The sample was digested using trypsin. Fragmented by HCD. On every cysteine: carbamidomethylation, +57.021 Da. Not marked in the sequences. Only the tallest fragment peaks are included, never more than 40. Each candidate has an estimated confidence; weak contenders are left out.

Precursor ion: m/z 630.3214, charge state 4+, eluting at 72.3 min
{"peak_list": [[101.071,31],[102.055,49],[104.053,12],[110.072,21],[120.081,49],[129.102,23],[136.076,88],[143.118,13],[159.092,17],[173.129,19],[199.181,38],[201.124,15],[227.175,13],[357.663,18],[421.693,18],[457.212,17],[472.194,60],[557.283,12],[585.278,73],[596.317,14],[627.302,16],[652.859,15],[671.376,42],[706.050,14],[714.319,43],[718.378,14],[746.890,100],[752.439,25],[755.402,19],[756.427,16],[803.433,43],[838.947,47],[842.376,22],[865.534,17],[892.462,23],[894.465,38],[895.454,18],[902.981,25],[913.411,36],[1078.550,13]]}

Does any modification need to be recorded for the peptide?
The answer is no.

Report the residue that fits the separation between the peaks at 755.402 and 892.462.
The difference is 137.060, which corresponds to histidine (H), residue mass 137.059.

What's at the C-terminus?
It is lysine (K).

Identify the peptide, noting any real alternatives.
HGYNIEQALGMLLWHKHDVEK, very high, 99%

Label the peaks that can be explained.
* 101.071 = imm(Q)
* 102.055 = imm(E)
* 104.053 = imm(M)
* 110.072 = imm(H)
* 129.102 = y1-H2O+
* 136.076 = imm(Y)
* 159.092 = imm(W)
* 199.181 = int LL-CO
* 227.175 = int LL
* 357.663 = b6++
* 421.693 = b7++
* 457.212 = b8++
* 472.194 = b4+
* 557.283 = a5+
* 585.278 = b5+
* 596.317 = y9++
* 627.302 = y5+
* 652.859 = y10++
* 714.319 = b6+
* 718.378 = y11++
* 746.890 = y12++
* 755.402 = y6+
* 803.433 = y13++
* 838.947 = y14++
* 842.376 = b7+
* 892.462 = y7+
* 894.465 = y15-NH3++
* 902.981 = y15++
* 913.411 = b8+
* 1078.550 = y8+

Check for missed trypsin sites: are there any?
Yes, 1: after K16.